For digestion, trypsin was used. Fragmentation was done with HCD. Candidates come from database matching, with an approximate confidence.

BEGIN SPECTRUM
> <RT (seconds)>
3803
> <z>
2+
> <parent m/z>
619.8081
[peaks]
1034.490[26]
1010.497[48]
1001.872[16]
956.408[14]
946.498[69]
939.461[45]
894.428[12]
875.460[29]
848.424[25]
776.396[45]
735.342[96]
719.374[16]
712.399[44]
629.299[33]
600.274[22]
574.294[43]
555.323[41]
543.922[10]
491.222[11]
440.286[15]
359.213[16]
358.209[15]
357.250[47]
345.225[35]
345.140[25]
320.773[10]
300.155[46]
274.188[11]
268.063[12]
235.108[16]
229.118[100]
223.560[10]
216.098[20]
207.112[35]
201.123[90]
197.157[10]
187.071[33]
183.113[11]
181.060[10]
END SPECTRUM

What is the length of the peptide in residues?
It has 11 residues.

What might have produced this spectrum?
VEAYGSQM[Oxidation]PLK, 0.99

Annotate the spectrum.
ion	m/z
a2	201.123
internal AY-CO	207.112
internal SQ	216.098
b2	229.118
internal AY	235.108
b3	300.155
y3	357.250
y4-CH4SO	440.286
y7-CH4SO	712.399
y6	719.374
y7	776.396
y8-CH4SO	875.460
y8	939.461
y9-CH4SO	946.498
y9	1010.497